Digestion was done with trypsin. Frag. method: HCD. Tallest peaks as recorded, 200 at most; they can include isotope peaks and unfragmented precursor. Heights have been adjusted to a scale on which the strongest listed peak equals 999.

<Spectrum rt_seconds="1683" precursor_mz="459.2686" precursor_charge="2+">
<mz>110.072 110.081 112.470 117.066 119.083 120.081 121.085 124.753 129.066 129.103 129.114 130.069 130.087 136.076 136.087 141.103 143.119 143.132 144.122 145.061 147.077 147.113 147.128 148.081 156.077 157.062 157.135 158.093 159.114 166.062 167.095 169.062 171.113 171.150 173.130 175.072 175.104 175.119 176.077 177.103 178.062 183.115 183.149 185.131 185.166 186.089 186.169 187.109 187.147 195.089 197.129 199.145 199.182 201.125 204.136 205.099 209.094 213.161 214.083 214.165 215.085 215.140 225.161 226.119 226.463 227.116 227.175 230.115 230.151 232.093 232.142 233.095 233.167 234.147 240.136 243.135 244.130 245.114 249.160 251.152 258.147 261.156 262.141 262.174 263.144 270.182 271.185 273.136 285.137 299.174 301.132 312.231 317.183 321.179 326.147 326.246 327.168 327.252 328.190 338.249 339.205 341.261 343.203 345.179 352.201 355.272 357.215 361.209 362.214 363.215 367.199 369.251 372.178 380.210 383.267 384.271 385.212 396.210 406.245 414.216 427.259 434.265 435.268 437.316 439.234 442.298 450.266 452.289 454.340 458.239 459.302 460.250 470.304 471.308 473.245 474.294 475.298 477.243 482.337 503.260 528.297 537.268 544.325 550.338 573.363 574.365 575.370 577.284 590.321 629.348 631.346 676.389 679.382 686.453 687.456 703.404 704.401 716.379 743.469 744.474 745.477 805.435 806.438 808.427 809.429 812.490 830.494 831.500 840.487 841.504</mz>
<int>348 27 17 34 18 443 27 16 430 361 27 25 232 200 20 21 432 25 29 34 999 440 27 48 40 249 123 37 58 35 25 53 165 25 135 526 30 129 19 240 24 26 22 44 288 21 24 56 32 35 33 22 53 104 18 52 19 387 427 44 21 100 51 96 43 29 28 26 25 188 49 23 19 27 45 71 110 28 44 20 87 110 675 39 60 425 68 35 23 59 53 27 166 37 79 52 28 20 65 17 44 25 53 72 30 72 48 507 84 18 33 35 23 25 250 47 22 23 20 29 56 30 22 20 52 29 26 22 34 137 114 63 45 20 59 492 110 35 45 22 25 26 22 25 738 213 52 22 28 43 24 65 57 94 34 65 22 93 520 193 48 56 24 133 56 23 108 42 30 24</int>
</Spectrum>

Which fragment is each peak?
117.07 -> int(SG-CO), 129.10 -> y1-H2O, 130.09 -> y1-NH3, 143.12 -> int(GI-CO), 144.12 -> int(GI-CO) 13C, 145.06 -> int(SG), 147.08 -> a2, 147.11 -> y1, 148.08 -> a2 13C, 157.06 -> b2-H2O, 171.11 -> int(GI), 175.07 -> b2, 176.08 -> b2 13C, 185.17 -> int(IV-CO), 186.17 -> int(IV-CO) 13C, 213.16 -> int(IV), 214.08 -> b3-H2O, 214.17 -> int(IV) 13C, 215.09 -> b3-H2O 13C, 232.09 -> b3, 233.10 -> b3 13C, 240.14 -> int(SGI-H2O), 244.13 -> y2-H2O, 245.11 -> y2-NH3, 258.15 -> int(SGI), 262.14 -> y2, 263.14 -> y2 13C, 270.18 -> int(GIV), 271.19 -> int(GIV) 13C, 312.23 -> int(VLV), 317.18 -> a4, 326.25 -> int(IVL), 327.17 -> b4-H2O, 327.25 -> int(IVL) 13C, 328.19 -> int(LVD), 343.20 -> y3-H2O, 345.18 -> b4, 357.22 -> int(SGIV), 361.21 -> y3, 362.21 -> y3 13C, 363.22 -> y3 13C2, 383.27 -> int(GIVL), 384.27 -> int(GIVL) 13C, 427.26 -> int(VLVD), 450.27 -> p-H2O 2+, 474.29 -> y4, 475.30 -> y4 13C, 573.36 -> y5, 574.37 -> y5 13C, 575.37 -> y5 13C2, 686.45 -> y6, 687.46 -> y6 13C, 743.47 -> y7, 744.47 -> y7 13C, 745.48 -> y7 13C2, 812.49 -> y8-H2O, 830.49 -> y8, 831.50 -> y8 13C

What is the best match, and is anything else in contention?
SSGIVLVDK 99%

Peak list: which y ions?
y1, y2, y3, y4, y5, y6, y7 and y8.

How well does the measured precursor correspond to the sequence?
That is an error of -0.3 ppm, since the calculated m/z is 459.2687.

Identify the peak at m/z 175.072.
The peak at m/z 175.072 comes from b2, that is, the first 2 residues (SS), charge 1+.

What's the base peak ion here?
m/z 147.077 is identified as a2, representing the first 2 residues (SS), charge 1+, minus CO.